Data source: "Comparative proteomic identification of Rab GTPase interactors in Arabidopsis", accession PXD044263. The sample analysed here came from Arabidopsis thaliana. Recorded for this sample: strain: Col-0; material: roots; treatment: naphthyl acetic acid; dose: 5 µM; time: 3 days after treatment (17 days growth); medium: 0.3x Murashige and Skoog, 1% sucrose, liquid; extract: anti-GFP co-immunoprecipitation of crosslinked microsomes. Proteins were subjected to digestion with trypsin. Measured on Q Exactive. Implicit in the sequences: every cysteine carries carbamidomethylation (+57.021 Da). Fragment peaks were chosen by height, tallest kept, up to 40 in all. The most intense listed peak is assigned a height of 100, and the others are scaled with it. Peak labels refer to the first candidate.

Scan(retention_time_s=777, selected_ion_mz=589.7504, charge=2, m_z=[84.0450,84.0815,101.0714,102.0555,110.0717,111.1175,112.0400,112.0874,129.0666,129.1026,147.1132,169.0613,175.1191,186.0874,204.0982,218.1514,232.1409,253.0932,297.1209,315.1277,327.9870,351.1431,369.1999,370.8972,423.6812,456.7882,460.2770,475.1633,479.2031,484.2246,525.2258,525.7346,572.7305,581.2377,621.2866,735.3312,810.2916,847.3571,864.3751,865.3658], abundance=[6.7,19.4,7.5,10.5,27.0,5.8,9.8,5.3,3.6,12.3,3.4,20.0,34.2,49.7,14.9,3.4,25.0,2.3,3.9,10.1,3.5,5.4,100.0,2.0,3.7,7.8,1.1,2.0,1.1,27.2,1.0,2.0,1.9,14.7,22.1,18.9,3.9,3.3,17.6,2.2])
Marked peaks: 175.12 y1 +R | 232.14 y2 +G | 369.20 y3 +H | 484.22 y4 +D | 621.29 y5 +H | 735.33 y6 +N | 864.38 y7 +E | 525.23 y9^2 +GQ | 315.13 b3 +(ac)-SGQ | 810.29 b7 | 847.36 y7-17 | 423.68 y7-18^2 | 169.06 b2-18 | 297.12 b3-18 | 102.06 a1 | 581.24 parent-17^2 | 186.09 int GQ | 253.09 int HD | 84.05 Imm-E-18 | 101.07 Imm-Q | 110.07 Imm-H | 112.09 Imm-R-17
Rank 1: (ac)-SGQENHDHGR (0.99)
Mods: acetylation on the N-terminus
Molecular formula: C45H67N19O19
Monoisotopic mass: 1177.4861 Da
Mass error: +0.2 ppm
Explained intensity: 80%
Bond coverage: 8 of 9
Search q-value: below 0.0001
Order not fixed by the main ion series: G2-Q3